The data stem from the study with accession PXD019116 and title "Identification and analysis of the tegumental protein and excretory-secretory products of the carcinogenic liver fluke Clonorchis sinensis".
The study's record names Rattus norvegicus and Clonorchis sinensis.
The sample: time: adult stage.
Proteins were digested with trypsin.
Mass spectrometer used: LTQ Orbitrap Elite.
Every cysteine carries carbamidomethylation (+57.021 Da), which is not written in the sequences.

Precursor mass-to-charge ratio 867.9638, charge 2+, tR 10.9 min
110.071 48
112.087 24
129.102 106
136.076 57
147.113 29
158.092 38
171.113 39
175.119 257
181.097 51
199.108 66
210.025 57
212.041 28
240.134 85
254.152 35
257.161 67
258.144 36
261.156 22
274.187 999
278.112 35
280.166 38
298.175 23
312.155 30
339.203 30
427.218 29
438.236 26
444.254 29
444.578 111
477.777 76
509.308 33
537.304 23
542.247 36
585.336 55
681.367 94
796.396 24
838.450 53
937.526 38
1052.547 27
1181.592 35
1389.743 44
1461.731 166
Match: [-17.0265]-QKPTVEDVGGRPVDVR
Posterior probability: 0.90
Next best: none in contention
Monoisotopic mass: 1733.9060 Da | Intensity explained: 75% | Observed mass: 1733.913 Da
Interpreted peaks: imm(R-NH3) (112.09) | y1-NH3 (158.09) | int(PT-CO) (171.11) | y1 (175.12) | int(PT-H2O) (181.10) | int(PT) (199.11) | b2 (240.13) | y2-NH3 (257.16) | y2 (274.19) | int(PTV-H2O) (280.17) | int(PTV) (298.18) | int(PVD) (312.16) | int(PTVE) (427.22) | b4 (438.24) | y9++ (477.78) | a5 (509.31) | b5 (537.30) | int(PTVED) (542.25) | y5 (585.34) | y8-NH3 (838.45) | y9-NH3 (937.53) | y10-NH3 (1052.55) | y11-NH3 (1181.59) | b14 (1461.73)